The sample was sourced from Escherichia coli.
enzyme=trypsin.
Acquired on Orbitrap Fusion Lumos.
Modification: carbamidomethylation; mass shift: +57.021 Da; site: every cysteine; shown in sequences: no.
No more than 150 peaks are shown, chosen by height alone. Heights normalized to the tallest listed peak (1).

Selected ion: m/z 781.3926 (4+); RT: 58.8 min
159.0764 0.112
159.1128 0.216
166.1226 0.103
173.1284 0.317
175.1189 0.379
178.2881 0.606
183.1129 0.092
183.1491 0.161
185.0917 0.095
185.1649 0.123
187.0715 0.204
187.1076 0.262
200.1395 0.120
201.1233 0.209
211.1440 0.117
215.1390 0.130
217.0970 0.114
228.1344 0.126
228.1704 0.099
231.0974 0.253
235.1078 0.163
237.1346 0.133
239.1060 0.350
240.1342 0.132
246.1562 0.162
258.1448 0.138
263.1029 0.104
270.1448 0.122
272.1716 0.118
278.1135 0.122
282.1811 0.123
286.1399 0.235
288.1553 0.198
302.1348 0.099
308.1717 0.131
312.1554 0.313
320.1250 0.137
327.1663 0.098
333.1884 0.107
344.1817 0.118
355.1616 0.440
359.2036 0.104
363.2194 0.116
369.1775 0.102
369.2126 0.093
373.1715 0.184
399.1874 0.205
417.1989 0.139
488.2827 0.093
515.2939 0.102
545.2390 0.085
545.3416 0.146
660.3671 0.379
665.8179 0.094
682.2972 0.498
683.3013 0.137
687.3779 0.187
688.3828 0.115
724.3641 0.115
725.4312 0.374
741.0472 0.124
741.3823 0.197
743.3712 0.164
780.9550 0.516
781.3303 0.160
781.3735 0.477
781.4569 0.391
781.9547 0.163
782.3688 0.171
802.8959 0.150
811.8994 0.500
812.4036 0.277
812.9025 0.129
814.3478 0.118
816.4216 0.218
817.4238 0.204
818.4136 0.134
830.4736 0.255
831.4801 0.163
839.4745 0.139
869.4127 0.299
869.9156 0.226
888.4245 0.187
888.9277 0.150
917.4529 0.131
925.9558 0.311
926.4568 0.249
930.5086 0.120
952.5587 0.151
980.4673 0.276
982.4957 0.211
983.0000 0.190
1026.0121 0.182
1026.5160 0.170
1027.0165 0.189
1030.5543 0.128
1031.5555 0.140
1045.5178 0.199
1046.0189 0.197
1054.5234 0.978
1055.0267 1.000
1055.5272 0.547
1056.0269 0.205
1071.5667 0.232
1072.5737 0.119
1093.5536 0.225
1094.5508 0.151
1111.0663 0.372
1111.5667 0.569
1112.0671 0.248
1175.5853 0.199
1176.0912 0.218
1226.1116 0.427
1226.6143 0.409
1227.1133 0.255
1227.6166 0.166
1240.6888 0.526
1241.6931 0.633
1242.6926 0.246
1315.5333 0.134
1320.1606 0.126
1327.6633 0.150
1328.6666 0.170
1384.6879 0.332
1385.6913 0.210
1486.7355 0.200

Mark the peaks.
159.0764: a2
175.1189: y1
187.0715: b2
246.1562: y2
258.1448: a3
270.1448: int. SIS-H2O
286.1399: b3
288.1553: int. SIS
302.1348: int. DVS
344.1817: int. TEL
355.1616: b4-H2O
373.1715: b4
417.1989: int. SVTE
741.0472: y20³⁺
741.3823: y20³⁺ 13C
743.3712: y13²⁺
802.8959: y14-H2O²⁺
811.8994: y14²⁺
812.4036: y14²⁺ 13C
812.9025: y14²⁺ 13C2
869.4127: y15²⁺
869.9156: y15²⁺ 13C
925.9558: y16²⁺
926.4568: y16²⁺ 13C
980.4673: y8
982.4957: y17²⁺
983.0000: y17²⁺ 13C
1026.0121: y18²⁺
1026.5160: y18²⁺ 13C
1027.0165: y18²⁺ 13C2
1045.5178: y19-H2O²⁺
1046.0189: y19-H2O²⁺ 13C
1054.5234: y19²⁺
1055.0267: y19²⁺ 13C
1055.5272: y19²⁺ 13C2
1056.0269: y19²⁺ 13C3
1093.5536: y9
1094.5508: y9 13C
1111.0663: y20²⁺
1111.5667: y20²⁺ 13C
1112.0671: y20²⁺ 13C2
1175.5853: y21²⁺
1176.0912: y21²⁺ 13C
1226.1116: y22²⁺
1226.6143: y22²⁺ 13C
1227.1133: y22²⁺ 13C2
1227.6166: y22²⁺ 13C3
1327.6633: y11
1328.6666: y11 13C
1384.6879: y12
1385.6913: y12 13C

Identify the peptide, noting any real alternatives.
ADVSISVTELGSLLDHTGPHLEAEEYIAR, highly likely

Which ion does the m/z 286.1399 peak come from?
The peak at m/z 286.1399 is b3: the first 3 residues (ADV), charge 1+.